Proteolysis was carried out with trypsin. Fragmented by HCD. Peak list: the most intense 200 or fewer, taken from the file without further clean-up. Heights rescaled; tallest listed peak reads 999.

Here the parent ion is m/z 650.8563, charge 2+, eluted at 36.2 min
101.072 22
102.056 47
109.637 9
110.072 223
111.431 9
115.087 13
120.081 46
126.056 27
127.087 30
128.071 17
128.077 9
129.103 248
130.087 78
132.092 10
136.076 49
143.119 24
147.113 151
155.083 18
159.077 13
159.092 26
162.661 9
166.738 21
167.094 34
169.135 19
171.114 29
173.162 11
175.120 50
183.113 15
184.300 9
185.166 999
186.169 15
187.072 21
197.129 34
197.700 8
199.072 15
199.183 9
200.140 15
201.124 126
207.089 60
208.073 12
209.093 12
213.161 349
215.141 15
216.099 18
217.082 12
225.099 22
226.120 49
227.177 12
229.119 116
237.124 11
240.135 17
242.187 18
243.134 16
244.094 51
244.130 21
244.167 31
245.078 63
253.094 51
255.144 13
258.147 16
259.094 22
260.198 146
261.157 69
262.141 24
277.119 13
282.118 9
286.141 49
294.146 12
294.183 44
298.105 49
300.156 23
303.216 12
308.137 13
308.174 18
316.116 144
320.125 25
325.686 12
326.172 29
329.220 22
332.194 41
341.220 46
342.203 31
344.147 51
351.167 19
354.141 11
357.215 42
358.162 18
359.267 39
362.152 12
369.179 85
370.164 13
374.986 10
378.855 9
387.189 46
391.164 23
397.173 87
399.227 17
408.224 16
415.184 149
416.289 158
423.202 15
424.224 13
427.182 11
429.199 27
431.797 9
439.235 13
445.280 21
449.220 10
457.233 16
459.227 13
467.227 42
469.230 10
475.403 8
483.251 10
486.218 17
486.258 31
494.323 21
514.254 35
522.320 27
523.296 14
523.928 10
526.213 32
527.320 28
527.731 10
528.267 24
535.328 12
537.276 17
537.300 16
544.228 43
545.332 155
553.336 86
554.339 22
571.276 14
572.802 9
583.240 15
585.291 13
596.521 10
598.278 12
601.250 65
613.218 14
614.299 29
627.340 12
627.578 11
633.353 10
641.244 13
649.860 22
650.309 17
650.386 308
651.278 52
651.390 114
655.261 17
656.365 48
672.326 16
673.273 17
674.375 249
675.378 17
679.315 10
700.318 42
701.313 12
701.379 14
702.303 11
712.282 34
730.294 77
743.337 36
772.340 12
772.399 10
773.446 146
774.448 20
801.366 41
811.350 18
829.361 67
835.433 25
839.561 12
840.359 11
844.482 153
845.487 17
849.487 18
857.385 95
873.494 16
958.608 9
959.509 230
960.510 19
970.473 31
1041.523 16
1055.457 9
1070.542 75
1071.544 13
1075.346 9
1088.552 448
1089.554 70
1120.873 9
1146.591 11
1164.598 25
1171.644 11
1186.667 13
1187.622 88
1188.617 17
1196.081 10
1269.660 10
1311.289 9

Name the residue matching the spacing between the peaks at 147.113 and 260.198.
The difference is 113.085, which corresponds to leucine or isoleucine (L/I), residue mass 113.084.

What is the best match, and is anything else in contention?
IVEDAVEQ[Deamidated]GVLK (prob. 99%)

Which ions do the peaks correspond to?
147.113 y1, 260.198 y2, 359.267 y3, 416.289 y4, 545.332 y5, 674.375 y6, 773.446 y7, 844.482 y8, 959.509 y9, 1088.552 y10, 1187.622 y11, 213.161 b2, 342.203 b3, 457.233 b4, 528.267 b5, 627.340 b6, 1041.523 b10, 129.103 y1-H2O, 130.087 y1-NH3, 242.187 y2-H2O, 656.365 y6-H2O, 1070.542 y10-H2O, 185.166 a2, 143.119 int(AV-CO), 159.077 int(DA-CO), 171.114 int(AV), 187.072 int(DA), 201.124 int(VE-CO), 217.082 int(ED-CO), 229.119 int(VE), 245.078 int(ED), 259.094 int(EQ[Deamidated]), 286.141 int(DAV), 298.105 int(EDA-H2O), 300.156 int(AVE), 316.116 int(EDA), 344.147 int(VED), 358.162 int(VEQ[Deamidated]), 399.227 int(Q[Deamidated]GVL), 415.184 int(VEDA), 429.199 int(AVEQ[Deamidated]), 102.056 imm. E, 186.169 a2 M+1, 675.378 y6 M+1, 774.448 y7 M+1, 845.487 y8 M+1, 960.510 y9 M+1, 1071.544 y10-H2O M+1, 1089.554 y10 M+1, 1188.617 y11 M+1

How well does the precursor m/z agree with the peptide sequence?
A theoretical m/z of 650.8534 puts the error at +4.5 ppm.

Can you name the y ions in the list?
y1, y2, y3, y4, y5, y6, y7, y8, y9, y10 and y11.

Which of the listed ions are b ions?
b2, b3, b4, b5, b6 and b10.

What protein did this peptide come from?
D-glutamate cyclase, mitochondrial (DGLUCY, Q7Z3D6), residues 386 to 397.